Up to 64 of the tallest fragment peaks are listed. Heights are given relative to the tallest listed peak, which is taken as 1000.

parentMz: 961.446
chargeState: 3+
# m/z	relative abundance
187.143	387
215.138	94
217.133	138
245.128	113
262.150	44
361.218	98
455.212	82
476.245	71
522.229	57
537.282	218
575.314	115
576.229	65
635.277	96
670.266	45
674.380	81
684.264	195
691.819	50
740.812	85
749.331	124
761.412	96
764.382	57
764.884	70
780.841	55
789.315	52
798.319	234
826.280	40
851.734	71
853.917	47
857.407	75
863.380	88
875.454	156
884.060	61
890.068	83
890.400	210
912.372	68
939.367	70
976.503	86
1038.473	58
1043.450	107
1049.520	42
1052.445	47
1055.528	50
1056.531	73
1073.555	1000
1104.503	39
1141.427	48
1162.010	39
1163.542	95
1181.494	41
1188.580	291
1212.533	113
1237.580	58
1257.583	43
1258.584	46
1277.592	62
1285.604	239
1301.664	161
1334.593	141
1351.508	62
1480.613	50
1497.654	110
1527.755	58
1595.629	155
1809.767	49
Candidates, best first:
  TLPFTDDQRS(+79.97)NPELDPTNSVVDVSR	favoured
  TLPFT(+79.97)DDQRSNPELDPTNSVVDVSR	outside chance
Positional isomers that this scan does not fully resolve.
Neutral mass: 2881.316 Da
Fragment assignments for the first candidate: y10 = 1073.56, a2 = 187.14, y11 = 1188.58, y23-98^2 = 1285.60, y10^2 = 537.28, y23^3 isotope = 890.40, y12 = 1301.66, y8 = 875.45, y23^2 = 1334.59, internal-PF-28 = 217.13, y5 = 575.31, y21^2 = 1212.53, internal-PF = 245.13, y3 = 361.22, y7 = 761.41, y21-98^2 = 1163.54, b2 = 215.14, y9 = 976.50, y23^3 = 890.07, internal-PELD = 455.21, y6 = 674.38, y4 = 476.25, y14^2 isotope = 764.88, internal-PFTDD = 576.23, y18-17^2 = 1038.47, y14 = 1527.76, y14^2 = 764.38, b15 = 1809.77, b18-18^2 = 1052.45, b11-98 isotope = 1258.58, y2 = 262.15, b11-98 = 1257.58, y19^2 = 1104.50, y20^2 = 1162.01

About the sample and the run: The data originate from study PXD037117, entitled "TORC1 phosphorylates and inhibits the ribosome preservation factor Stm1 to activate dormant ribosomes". Species listed for the study: Saccharomyces cerevisiae and Homo sapiens. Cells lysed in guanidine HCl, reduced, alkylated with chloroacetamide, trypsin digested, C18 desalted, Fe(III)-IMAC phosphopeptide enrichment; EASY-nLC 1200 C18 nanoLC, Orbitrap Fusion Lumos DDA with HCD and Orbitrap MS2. Recorded for this sample: extract: phosphopeptides (Fe(III)-IMAC enrichment). The spectra were recorded on Orbitrap Fusion Lumos.